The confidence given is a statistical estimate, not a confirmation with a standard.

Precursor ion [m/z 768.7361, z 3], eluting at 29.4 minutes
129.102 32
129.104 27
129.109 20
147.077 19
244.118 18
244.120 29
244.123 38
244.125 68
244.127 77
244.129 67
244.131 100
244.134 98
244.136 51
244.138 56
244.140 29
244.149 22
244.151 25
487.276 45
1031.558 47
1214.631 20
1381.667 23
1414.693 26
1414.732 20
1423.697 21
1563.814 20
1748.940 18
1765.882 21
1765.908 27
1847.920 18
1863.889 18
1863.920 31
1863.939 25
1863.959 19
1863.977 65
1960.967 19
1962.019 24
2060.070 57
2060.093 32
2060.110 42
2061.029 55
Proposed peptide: DVKIYLDENYERINVPVPQ (high)
PTMs: none; Formula: C104H162N26O33; Precursor mass error: +2.9 ppm; Explained intensity: 15%; Cleavages seen: 5 of 18; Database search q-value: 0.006; Organism: Homo sapiens
Explained peaks:
129.102 32 ?
129.104 27 ?
129.109 20 ?
147.077 19 y(1)
244.118 18 ?
244.120 29 ?
244.123 38 ?
244.125 68 ?
244.127 77 ?
244.129 67 y(2)
244.131 100 ?
244.134 98 ?
244.136 51 ?
244.138 56 ?
244.140 29 ?
244.149 22 ?
244.151 25 ?
487.276 45 ?
1031.558 47 ?
1214.631 20 y(10)
1381.667 23 ?
1414.693 26 ?
1414.732 20 ?
1423.697 21 ?
1563.814 20 ?
1748.940 18 ?
1765.882 21 b(14)
1765.908 27 ?
1847.920 18 b(15)-17
1863.889 18 ?
1863.920 31 ?
1863.939 25 ?
1863.959 19 ?
1863.977 65 ?
1960.967 19 ?
1962.019 24 b(16)
2060.070 57 ?
2060.093 32 ?
2060.110 42 ?
2061.029 55 b(17)

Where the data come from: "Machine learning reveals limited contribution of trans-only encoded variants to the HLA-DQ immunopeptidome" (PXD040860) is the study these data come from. Sample origin: Homo sapiens. Undigested sample; no protease applied. Measurements were performed with TripleTOF 5600 as the instrument.